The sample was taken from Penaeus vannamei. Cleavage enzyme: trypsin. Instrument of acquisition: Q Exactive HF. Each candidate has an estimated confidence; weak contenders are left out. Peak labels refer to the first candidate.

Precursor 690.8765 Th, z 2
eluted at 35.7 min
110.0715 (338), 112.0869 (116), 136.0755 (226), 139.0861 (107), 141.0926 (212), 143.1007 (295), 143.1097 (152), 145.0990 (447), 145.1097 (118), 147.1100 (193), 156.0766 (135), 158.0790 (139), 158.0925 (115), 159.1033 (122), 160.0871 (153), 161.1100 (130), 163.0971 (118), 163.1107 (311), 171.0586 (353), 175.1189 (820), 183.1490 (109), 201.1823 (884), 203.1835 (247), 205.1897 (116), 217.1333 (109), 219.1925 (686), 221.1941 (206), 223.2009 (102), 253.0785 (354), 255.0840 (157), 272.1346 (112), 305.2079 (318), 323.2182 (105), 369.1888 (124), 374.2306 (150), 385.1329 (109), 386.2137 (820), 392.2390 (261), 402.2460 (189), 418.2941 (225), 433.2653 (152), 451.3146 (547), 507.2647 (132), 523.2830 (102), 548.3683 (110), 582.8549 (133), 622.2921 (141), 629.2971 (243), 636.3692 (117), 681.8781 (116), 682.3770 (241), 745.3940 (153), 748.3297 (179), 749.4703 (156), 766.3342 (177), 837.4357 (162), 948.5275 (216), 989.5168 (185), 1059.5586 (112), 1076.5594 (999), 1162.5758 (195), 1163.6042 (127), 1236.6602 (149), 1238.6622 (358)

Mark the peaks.
ion	m/z
y1 +R	175.1189
y7	745.3940
y9 +ML	989.5168
b1 +(itraq8)-S	392.2390
b2 +M	523.2830
b3 +L	636.3692
b5 +SN	837.4357
y1-NH3	158.0925
y2-NH3	272.1346
parent-H2O++	681.8781
parent-NH3++	682.3770
imm(R-NH3)	112.0869

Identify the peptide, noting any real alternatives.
{"(itraq8)-SMLSNIAANR": "99%"}